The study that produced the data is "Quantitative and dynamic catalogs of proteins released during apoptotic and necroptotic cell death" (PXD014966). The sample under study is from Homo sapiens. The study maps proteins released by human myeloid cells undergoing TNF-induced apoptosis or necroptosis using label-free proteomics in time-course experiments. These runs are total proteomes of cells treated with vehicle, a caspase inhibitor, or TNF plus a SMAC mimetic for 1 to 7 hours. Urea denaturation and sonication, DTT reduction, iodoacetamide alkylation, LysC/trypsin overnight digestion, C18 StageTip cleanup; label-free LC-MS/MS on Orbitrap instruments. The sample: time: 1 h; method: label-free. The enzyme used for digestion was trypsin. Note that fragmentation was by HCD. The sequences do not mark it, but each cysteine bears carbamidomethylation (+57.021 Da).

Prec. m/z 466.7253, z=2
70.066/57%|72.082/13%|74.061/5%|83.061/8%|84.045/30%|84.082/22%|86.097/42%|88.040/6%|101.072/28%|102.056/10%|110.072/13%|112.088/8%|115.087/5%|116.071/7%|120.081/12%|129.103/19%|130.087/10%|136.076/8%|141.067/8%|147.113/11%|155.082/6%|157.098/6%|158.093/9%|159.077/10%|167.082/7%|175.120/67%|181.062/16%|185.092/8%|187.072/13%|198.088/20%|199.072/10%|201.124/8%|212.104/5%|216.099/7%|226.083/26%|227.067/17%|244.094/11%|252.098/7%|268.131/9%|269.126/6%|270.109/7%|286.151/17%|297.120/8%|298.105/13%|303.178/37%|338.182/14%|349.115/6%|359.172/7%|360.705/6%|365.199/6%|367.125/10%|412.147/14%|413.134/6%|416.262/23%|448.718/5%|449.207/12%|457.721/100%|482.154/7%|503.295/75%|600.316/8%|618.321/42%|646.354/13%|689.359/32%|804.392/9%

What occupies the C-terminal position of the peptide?
That is arginine (R).

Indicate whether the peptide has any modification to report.
No, nothing to report.

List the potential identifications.
QDADSLQR - 99%

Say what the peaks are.
175.120: y1 | 303.178: y2 | 416.262: y3 | 503.295: y4 | 618.321: y5 | 689.359: y6 | 804.392: y7 | 244.094: b2 | 158.093: y1-NH3 | 286.151: y2-NH3 | 600.316: y5-H2O | 226.083: b2-H2O | 227.067: b2-NH3 | 297.120: b3-H2O | 298.105: b3-NH3 | 412.147: b4-H2O | 413.134: b4-NH3 | 101.072: a1 | 216.099: a2 | 457.721: precursor-H2O^2+ | 159.077: DA-CO internal | 187.072: DA internal | 201.124: SL internal | 84.045: Q-NH3 immonium | 86.097: L/I immonium | 88.040: D immonium | 112.088: R-NH3 immonium

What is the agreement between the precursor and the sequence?
Referenced to the computed m/z of 466.7252, the error is +0.1 ppm.